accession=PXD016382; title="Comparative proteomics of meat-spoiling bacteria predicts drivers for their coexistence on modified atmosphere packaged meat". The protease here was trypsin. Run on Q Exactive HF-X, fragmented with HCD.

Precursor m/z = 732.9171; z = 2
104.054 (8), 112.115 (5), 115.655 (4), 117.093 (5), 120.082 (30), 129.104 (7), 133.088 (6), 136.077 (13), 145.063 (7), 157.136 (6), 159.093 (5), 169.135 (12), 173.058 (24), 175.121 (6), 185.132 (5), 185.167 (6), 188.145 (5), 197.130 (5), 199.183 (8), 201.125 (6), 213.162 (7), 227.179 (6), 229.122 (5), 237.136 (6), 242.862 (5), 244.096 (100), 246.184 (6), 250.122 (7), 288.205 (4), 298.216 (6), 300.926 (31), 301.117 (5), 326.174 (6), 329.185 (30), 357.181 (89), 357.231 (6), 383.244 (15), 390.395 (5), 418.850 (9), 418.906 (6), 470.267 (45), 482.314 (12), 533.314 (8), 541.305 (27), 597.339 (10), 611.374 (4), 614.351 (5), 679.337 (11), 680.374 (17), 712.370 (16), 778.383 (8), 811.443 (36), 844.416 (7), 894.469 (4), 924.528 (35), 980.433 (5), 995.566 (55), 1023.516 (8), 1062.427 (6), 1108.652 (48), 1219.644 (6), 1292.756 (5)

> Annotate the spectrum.
246.184 = y2 +VK, 383.244 = y3 +H, 482.314 = y4 +V, 597.339 = y5 +D, 712.370 = y6 +D, 811.443 = y7 +V, 924.528 = y8 +L, 995.566 = y9 +A, 1108.652 = y10 +L, 611.374 = y11(2+) +I, 173.058 = b1 +(+43.01)-E, 244.096 = b2 +A, 357.181 = b3 +I, 470.267 = b4 +L, 541.305 = b5 +A, 1219.644 = b11, 129.104 = y1-H2O, 145.063 = a1, 329.185 = a3, 157.136 = int(AI-CO), 185.132 = int(AI), 185.167 = int(LV-CO), 199.183 = int(IL-CO), 213.162 = int(LV), 227.179 = int(IL), 237.136 = int(VH), 298.216 = int(AIL)

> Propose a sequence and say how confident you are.
(+43.01)-EAILALVDDVHVK - fairly confident, 90%

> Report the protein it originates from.
Tagatose-6-phosphate kinase (pfkB, A0A7Z8CY49, Carnobacterium divergens), residues 289 to 301.

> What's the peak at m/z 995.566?
That's y9 at m/z 995.566, in other words the last 9 residues (ALVDDVHVK), charge 1+.

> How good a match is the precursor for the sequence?
The m/z calculates to 732.9065, so the error is +14.5 ppm.